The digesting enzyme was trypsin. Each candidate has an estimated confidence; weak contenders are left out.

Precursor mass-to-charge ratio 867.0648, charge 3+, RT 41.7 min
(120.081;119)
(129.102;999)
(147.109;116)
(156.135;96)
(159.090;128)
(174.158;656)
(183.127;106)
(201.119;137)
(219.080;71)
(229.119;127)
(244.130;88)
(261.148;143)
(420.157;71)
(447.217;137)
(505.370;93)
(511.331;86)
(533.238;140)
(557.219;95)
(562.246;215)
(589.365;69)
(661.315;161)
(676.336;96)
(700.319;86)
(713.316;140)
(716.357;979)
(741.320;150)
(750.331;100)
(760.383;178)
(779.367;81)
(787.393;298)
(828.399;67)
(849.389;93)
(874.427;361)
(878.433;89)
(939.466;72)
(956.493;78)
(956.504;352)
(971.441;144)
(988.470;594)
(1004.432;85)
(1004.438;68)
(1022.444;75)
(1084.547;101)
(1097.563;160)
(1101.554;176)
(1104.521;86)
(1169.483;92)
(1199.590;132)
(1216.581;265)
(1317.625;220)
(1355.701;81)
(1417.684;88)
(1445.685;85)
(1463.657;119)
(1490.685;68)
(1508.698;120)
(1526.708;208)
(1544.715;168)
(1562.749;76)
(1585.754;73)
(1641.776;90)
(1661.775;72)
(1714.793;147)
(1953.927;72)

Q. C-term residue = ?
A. R, that is, arginine.

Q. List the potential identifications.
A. MSSNISETTAM(ox)ITDINSAPSEIDR
Probability correct: 99%

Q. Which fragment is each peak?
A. 219.08 (b2); 420.16 (b4); 533.24 (b5); 716.36 (y6); 787.39 (y7); 874.43 (y8); 971.44 (y9-NH3); 988.47 (y9); 1004.44 (b10-H2O); 1022.44 (b10); 1101.55 (y10); 1169.48 (b11); 1216.58 (y11); 1317.63 (y12); 1661.78 (b16-CH4SO)